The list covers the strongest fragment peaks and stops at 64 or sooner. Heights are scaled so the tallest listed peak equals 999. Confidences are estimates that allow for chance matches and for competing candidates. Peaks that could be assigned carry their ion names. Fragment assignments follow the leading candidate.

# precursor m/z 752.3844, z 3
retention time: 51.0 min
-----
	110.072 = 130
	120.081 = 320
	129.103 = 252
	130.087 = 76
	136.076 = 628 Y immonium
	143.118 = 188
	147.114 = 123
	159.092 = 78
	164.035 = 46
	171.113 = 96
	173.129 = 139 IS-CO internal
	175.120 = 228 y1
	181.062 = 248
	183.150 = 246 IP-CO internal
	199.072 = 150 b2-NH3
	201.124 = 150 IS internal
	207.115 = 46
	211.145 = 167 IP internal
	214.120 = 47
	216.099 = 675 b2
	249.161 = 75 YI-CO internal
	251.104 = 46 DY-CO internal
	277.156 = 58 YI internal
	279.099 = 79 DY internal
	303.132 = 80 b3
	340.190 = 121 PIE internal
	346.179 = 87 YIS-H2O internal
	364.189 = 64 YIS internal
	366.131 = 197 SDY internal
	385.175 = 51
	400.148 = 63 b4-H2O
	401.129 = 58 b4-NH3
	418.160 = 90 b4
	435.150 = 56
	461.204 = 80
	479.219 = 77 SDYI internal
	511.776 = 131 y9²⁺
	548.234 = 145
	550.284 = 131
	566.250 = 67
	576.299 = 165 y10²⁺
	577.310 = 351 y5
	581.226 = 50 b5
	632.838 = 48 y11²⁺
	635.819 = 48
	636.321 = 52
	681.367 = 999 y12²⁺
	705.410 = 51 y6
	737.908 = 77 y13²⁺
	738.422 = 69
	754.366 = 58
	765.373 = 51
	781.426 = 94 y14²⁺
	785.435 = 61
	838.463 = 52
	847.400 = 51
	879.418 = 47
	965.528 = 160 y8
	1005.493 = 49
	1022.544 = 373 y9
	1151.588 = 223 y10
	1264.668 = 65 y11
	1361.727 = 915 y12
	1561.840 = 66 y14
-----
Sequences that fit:
  SQSDYISIPIEGPYKPAAYR - 0.99
Modified residues: none | Precursor error: +1.9 ppm | Share of listed intensity explained: 73% | Cleavages seen: 14 of 19 | Protein match: Adenosylhomocysteinase (SAHH, A0A3B6CE80) | Position in protein: 451-470 | Observed mass: 2254.131 Da | Order taken from the database: S1-Q2, P13-Y14, P16-Y19

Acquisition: Cleaved with trypsin. Which fragmentation method? HCD.